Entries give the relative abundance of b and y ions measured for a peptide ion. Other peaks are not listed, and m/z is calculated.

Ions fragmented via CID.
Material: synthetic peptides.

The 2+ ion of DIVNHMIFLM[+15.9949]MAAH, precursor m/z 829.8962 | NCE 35
298.151	5	y3
328.187	5	b3
418.693	2	y7 2+
429.191	17	y4
442.230	5	b4
542.286	12	b9 2+
576.227	24	y5
579.289	33	b5
609.285	33	y10 2+
615.804	14	b10 2+
666.307	38	y11 2+
681.324	24	b11 2+
689.311	29	y6
710.329	86	b6
715.841	38	y12 2+
716.843	33	b12 2+
752.361	10	b13 2+
772.383	100	y13 2+
823.413	7	b7
836.379	29	y7
949.463	86	y8
970.482	36	b8
1080.504	67	y9
1083.566	36	b9
1217.563	38	y10
1230.601	21	b10
1331.606	14	y11
1361.641	14	b11
1430.674	2	y12
1432.679	43	b12
1503.716	88	b13

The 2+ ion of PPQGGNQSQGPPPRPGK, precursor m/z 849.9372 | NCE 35
301.187	4	y3
323.171	3	b3
380.193	2	b4
437.214	4	b5
457.288	3	y4
467.267	2	y9 2+
551.257	7	b6
554.341	2	y5
574.812	1	y11 2+
651.394	13	y6
660.344	1	y13 2+
679.316	9	b7
688.855	14	y14 2+
699.847	23	b14 2+
748.446	39	y7
752.884	11	y15 2+
766.348	2	b8
776.884	7	b16 2+
801.411	100	y16 2+
805.468	35	y8
894.406	7	b9
933.526	12	y9
951.428	5	b10
1020.559	14	y10
1048.481	5	b11
1145.533	2	b12
1148.617	6	y11
1262.660	7	y12
1319.682	5	y13
1376.703	11	y14
1398.687	5	b14
1504.761	5	y15
1601.814	2	y16

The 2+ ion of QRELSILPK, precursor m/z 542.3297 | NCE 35
235.670	1	y4 2+
244.166	46	y2
285.167	1	b2
357.250	7	y3
420.751	1	b7 2+
469.277	3	b8 2+
470.334	2	y4
478.300	2	y8 2+
527.294	4	b4
557.366	2	y5
614.326	1	b5
670.450	1	y6
727.410	15	b6
799.492	3	y7
840.494	100	b7
937.547	4	b8
955.594	4	y8

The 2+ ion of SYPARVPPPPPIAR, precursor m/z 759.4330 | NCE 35
374.229	2	y7 2+
422.756	3	y8 2+
434.737	5	b8 2+
456.293	2	y4
483.264	9	b9 2+
531.790	8	b10 2+
550.340	2	y10 2+
553.346	3	y5
575.294	32	b5
580.317	3	b11 2+
585.859	2	y11 2+
634.385	7	y12 2+
636.859	2	b12 2+
650.398	9	y6
672.377	3	b13 2+
674.362	24	b6
715.917	7	y13 2+
747.451	5	y7
771.415	3	b7
844.504	100	y8
868.468	3	b8
943.572	29	y9
965.520	6	b9
1062.573	1	b10
1272.710	2	b12
1343.747	12	b13

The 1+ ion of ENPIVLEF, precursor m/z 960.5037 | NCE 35
295.129	1	y2
408.213	6	y3
454.230	5	b4
507.281	5	y4
553.298	31	b5
666.382	45	b6
717.418	44	y6
795.425	100	b7

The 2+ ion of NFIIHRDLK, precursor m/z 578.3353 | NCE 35
260.197	46	y2
262.119	17	b2
334.696	1	y5 2+
375.224	48	y3
391.227	1	b6 2+
447.780	21	y7 2+
448.741	17	b7 2+
488.287	6	b4
505.283	21	b8 2+
521.314	8	y8 2+
531.325	14	y4
625.346	8	b5
668.384	38	y5
781.468	51	y6
894.552	18	y7
896.474	100	b7
1009.558	17	b8

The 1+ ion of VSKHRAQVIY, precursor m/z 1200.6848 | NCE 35
452.262	1	b4
608.363	18	b5
679.400	8	b6
749.430	17	y6
807.458	16	b7
886.489	22	y7
906.527	36	b8
1014.584	12	y8
1019.611	100	b9
1101.616	3	y9

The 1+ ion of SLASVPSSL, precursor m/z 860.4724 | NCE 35
272.160	2	b3
306.166	3	y3
403.219	100	y4
458.261	14	b5
502.287	6	y5
589.319	2	y6
642.346	2	b7
660.356	5	y7
729.378	6	b8

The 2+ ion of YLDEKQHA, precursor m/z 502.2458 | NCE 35
227.114	5	y2
277.155	29	b2
306.659	3	y5 2+
355.172	5	y3
364.172	27	y6 2+
392.182	19	b3
420.714	32	y7 2+
457.722	53	b7 2+
483.267	29	y4
521.224	3	b4
612.310	22	y5
727.337	100	y6
777.378	8	b6
840.421	5	y7

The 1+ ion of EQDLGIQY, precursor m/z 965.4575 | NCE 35
310.140	5	y2
373.135	2	b3
423.224	7	y3
480.245	8	y4
486.219	5	b4
543.241	11	b5
593.329	14	y5
656.325	92	b6
708.356	15	y6
784.384	100	b7